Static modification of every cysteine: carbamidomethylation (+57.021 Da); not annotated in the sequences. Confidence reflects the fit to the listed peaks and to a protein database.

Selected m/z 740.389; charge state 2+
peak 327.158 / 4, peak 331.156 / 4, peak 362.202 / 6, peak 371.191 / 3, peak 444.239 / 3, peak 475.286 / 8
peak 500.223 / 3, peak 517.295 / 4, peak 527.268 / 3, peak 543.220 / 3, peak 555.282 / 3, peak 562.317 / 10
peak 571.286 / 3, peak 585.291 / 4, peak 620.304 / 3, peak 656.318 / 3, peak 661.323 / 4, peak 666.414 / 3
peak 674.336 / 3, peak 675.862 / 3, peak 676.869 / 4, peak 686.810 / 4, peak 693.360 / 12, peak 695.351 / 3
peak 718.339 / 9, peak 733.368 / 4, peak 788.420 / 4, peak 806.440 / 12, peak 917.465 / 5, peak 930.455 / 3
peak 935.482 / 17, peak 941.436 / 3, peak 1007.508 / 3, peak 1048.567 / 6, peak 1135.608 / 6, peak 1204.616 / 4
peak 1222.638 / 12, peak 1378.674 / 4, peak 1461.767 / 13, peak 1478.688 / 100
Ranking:
- EKSSLELMSLSQK 0.99
Molecular formula: C62H110N16O23S | Calculated monoisotopic mass: 1478.7650 Da | Matched intensity: 35% | Bonds covered: 10 of 12 | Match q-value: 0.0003 | From protein: Carboxylesterase 5A (Ces5a, Q6AW46) | Protein's organism: Mus musculus
Annotated peaks:
mz,ion
362.202,y3
475.286,y4
562.317,y5
693.360,y6
806.440,y7
935.482,y8
1048.567,y9
1135.608,y10
1222.638,y11
675.862,y12++
674.336,b6
917.465,y8-H2O
1204.616,y11-H2O
656.318,b6-H2O

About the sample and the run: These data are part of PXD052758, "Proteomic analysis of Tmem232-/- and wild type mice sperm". The sample material stems from Mus musculus. Sample conditions: material: sperm from caudal epididymis; time: 8 weeks old; multiplexed genotypes: Tmem232 knockout and wild type. Digestion was done with trypsin. Mass spectrometer used: timsTOF Pro. Multiply charged fragments may be listed at their singly charged m/z, since the data were charge-deconvoluted.